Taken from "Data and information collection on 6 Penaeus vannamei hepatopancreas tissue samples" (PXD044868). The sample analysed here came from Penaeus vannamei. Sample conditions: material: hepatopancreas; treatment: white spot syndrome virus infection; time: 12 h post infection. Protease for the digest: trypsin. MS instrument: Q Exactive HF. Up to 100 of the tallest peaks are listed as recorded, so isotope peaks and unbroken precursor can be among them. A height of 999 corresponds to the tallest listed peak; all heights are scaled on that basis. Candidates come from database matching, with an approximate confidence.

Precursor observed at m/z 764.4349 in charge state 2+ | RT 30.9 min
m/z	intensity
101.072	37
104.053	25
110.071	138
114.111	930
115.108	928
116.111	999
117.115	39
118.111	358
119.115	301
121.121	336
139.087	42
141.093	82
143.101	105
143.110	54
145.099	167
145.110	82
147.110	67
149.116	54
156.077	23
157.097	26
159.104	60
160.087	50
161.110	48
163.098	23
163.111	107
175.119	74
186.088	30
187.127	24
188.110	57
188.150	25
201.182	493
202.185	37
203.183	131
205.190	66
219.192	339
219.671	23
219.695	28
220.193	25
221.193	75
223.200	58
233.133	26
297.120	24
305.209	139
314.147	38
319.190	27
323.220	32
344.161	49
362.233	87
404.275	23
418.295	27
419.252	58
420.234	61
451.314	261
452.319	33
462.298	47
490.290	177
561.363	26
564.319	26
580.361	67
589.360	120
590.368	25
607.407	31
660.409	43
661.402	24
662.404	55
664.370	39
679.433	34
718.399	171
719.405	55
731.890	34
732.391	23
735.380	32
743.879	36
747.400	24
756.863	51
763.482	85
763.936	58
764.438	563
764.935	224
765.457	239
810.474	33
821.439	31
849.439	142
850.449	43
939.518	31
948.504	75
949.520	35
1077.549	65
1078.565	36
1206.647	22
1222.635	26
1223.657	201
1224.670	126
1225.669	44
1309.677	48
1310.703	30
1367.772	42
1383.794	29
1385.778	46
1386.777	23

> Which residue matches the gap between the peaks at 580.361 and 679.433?
The match is valine (V): gap 99.072, residue mass 99.068.

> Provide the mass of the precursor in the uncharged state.
1526.855 Da, which is the difference m/z − 1.00728 multiplied by 2.

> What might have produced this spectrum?
[iTRAQ8plex]-GGAVEMVEK[iTRAQ8plex], probability 99%

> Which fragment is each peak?
451.314 y1, 580.361 y2, 679.433 y3, 810.474 y4, 939.518 y5, 362.233 b1, 419.252 b2, 490.290 b3, 589.360 b4, 718.399 b5, 849.439 b6, 948.504 b7, 1077.549 b8, 662.404 y3-NH3, 462.298 a3, 561.363 a4, 764.438 prec++, 104.053 immonium M, 305.209 tag ion, 114.111 reporter ion, 115.108 reporter ion, 116.111 reporter ion, 117.115 reporter ion, 118.111 reporter ion, 119.115 reporter ion, 121.121 reporter ion, 452.319 y1 13C, 590.368 b4 13C, 719.405 b5 13C, 764.935 prec++ 13C, 850.449 b6 13C

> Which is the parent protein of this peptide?
Putative integrin alpha-PS4-like isoform X1 (C7M84_016968, A0A3R7PFT0), residues 489 to 497.